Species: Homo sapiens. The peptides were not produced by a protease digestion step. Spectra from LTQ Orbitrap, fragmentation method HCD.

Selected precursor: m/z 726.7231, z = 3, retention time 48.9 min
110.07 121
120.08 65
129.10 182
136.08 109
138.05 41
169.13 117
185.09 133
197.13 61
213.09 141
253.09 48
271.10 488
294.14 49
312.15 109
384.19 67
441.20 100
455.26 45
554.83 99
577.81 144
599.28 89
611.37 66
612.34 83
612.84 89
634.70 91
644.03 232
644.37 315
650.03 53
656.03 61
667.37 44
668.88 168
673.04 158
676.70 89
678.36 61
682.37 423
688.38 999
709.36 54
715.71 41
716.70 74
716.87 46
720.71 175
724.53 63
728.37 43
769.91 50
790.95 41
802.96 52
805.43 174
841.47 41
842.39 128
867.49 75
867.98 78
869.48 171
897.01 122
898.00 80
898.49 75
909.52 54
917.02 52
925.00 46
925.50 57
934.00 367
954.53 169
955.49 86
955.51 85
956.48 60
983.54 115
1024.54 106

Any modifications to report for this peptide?
Modifications to report: none.

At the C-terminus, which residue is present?
Aspartate (D).

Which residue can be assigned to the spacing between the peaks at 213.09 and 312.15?
Here the gap is 99.06, a match for valine (V) with its residue mass of 99.07.

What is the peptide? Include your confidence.
  DPVEKALRDAKLDKSQIHD (prob. 0.99)

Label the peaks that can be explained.
110.07 (H immonium) | 169.13 (int PV-CO) | 185.09 (a_2) | 197.13 (int PV) | 213.09 (b_2) | 253.09 (y_2-H2O) | 271.10 (y_2) | 294.14 (b_3-H2O) | 312.15 (b_3) | 384.19 (y_3) | 441.20 (b_4) | 455.26 (b_8^2) | 577.81 (y_10^2) | 599.28 (y_5) | 612.34 (b_11^2) | 612.84 (b_11^2 iso1) | 656.03 (y_17^3) | 668.88 (b_12^2) | 688.38 (y_18^3) | 709.36 (y_6-H2O) | 720.71 (parent-H2O^3) | 769.91 (y_13^2) | 805.43 (y_14^2) | 842.39 (y_7) | 869.48 (y_15^2) | 909.52 (b_8) | 925.00 (y_16-H2O^2) | 925.50 (y_16-H2O^2 iso1) | 934.00 (y_16^2) | 954.53 (b_17^2) | 983.54 (y_17^2) | 1024.54 (b_9)